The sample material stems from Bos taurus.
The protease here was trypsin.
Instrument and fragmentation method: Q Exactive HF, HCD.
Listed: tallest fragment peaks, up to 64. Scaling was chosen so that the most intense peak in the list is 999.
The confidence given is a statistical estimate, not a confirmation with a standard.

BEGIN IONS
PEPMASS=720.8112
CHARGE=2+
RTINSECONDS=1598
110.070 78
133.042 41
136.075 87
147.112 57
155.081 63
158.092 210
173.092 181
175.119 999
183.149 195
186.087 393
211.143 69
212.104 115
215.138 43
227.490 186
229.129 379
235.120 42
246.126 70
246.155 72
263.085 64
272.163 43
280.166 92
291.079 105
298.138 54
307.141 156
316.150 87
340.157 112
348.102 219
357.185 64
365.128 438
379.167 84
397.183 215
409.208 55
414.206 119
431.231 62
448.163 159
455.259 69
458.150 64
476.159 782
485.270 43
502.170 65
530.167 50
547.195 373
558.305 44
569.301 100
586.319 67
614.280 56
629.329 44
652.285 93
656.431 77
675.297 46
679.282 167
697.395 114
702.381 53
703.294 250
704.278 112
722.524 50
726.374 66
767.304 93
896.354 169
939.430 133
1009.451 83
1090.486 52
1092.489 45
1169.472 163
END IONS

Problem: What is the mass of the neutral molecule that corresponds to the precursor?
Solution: By the relation M = (m/z − 1.00728) × 2, M is 1439.608 Da.

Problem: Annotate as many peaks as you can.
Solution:
* 175.119 = y(1)
* 652.285 = y(5)
* 767.304 = y(6)
* 896.354 = y(7)
* 1009.451 = y(8)
* 1169.472 = y(9)
* 173.092 = b(2)
* 272.163 = b(3)
* 158.092 = y(1)-NH3
* 155.081 = b(2)-H2O
* 133.042 = imm C(cam)

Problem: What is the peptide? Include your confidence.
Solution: TAVC[Carbamidomethyl]IEN[Deamidated]SC[Carbamidomethyl]MVR, firm

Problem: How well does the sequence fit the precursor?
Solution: The deviation from the calculated m/z of 720.8176 is -8.9 ppm.

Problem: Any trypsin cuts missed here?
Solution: Missed cleavages: none.

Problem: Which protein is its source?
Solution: Periostin (POSTN, D1Z308), residues 464 to 475 (shared; other genes: 3).